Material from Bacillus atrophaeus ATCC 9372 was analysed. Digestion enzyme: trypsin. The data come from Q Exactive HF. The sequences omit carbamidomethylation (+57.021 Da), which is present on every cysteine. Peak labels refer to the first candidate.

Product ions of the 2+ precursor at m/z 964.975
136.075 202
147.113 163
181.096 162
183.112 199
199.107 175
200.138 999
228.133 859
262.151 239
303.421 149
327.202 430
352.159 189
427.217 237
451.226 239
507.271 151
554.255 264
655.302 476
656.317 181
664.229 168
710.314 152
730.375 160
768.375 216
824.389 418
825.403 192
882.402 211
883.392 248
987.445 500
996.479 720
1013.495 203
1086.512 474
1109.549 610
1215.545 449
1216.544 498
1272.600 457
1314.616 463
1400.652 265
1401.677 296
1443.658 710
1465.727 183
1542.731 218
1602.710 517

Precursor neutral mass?
Neutral mass = 2 × (m/z − 1.00728) = 1927.935 Da.

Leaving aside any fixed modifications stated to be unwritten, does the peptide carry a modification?
No.

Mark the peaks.
imm. Y 136.075; a2 200.138; b2 228.133; y2 262.151; b3 327.202; y4 554.255; y5 655.302; y6 768.375; y8 996.479; y9 1109.549; y10 1272.600; y13 1602.710

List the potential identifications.
NIVSDQYLNNLTYESR
Confidence in the match: 0.99

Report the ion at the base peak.
At m/z 200.138: a2, corresponding to the first 2 residues (NI), charge 1+, minus CO.

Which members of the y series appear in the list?
y2, y4, y5, y6, y8, y9, y10 and y13.

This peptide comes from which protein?
GCN5-related N-acetyltransferase (BATR1942_15330, A0ABN3ZE64), residues 33 to 48.

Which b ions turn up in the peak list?
b2 and b3.